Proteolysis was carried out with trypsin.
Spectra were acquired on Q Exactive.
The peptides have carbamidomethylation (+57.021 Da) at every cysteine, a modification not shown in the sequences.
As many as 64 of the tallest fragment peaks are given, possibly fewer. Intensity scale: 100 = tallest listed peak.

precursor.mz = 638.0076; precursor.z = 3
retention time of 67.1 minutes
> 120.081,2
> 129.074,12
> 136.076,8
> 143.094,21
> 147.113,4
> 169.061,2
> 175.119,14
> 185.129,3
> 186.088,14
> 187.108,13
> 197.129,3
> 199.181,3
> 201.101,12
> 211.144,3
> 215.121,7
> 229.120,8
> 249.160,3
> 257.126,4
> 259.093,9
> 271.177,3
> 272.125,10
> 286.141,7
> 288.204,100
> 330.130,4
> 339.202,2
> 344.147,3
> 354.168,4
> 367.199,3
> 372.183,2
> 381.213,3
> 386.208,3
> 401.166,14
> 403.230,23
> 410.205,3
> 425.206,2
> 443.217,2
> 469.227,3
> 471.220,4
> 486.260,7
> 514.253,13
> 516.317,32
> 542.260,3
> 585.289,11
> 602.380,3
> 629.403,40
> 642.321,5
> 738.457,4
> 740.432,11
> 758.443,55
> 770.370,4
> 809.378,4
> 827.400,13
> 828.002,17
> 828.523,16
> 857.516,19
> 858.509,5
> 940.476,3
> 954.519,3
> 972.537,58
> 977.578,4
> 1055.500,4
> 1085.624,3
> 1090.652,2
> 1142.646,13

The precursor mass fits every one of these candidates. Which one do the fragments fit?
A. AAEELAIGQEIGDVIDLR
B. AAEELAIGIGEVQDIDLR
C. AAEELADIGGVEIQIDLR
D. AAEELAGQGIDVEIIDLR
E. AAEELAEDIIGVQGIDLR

Best fit: D

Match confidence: very high
Fragment matches: y1 at 175.119, internal LA at 185.129, internal GQ at 186.088, internal ID at 229.120, internal AGQ at 257.126, internal EE at 259.093, y2-NH3 at 271.177, b3 at 272.125, internal GID at 286.141, y2 at 288.204, internal AEE at 330.130, internal DVE at 344.147, y3-NH3 at 386.208, b4 at 401.166, y3 at 403.230, internal AEEL at 443.217, a5 at 486.260, b5 at 514.253, y4 at 516.317, b6 at 585.289, y5 at 629.403, y6-H2O at 740.432, y6 at 758.443, b8 at 770.370, b9-H2O at 809.378, b9 at 827.400, y7 at 857.516, b10 at 940.476, y8-H2O at 954.519, y8 at 972.537, b11 at 1055.500, y9 at 1085.624, y10 at 1142.646